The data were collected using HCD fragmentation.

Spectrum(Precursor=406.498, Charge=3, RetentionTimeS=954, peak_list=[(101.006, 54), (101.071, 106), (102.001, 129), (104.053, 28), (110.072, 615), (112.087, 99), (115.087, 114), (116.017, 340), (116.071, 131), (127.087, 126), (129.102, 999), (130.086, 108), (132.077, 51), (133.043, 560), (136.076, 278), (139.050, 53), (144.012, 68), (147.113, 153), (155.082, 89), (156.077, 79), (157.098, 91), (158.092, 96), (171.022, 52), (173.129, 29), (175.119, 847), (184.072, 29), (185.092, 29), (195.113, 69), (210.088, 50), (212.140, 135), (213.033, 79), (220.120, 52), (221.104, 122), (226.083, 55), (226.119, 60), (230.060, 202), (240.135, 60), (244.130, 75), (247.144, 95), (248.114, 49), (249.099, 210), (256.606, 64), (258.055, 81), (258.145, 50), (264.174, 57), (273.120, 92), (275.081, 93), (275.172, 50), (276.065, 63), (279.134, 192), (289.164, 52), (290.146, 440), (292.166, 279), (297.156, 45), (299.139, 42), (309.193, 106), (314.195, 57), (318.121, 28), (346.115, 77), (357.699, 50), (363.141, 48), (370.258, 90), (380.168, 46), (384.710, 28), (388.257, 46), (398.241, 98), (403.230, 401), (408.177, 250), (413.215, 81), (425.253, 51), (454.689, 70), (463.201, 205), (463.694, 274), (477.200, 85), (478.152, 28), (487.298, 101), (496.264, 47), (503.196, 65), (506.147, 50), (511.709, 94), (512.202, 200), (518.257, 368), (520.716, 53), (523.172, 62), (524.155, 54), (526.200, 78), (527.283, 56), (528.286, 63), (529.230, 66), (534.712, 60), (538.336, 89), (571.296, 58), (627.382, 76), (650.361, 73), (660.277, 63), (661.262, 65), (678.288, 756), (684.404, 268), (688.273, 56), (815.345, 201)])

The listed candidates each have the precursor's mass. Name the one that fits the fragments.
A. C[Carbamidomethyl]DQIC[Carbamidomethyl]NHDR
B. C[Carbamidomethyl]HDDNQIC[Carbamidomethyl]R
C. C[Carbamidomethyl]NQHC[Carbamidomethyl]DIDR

C. Per candidate, the matched b and y ions number 4 for A, 2 for B and 9 for C.

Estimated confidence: 99%
Marked peaks: Imm-Q (101.071); Imm-H (110.072); Imm-R-NH3 (112.087); a1 (133.043); y1-NH3 (158.092); y1 (175.119); b2-NH3 (258.055); y2-NH3 (273.120); b2 (275.081); C[Carbamidomethyl]D internal (276.065); y2 (290.146); NQH internal (380.168); y3 (403.230); y6^2 (408.177); y7-H2O^2 (463.201); y7-NH3^2 (463.694); y4 (518.257); y8-NH3^2 (520.716); b4-NH3 (523.172); y8^2 (529.230); y5-H2O (660.277); y5-NH3 (661.262); y5 (678.288); y6 (815.345)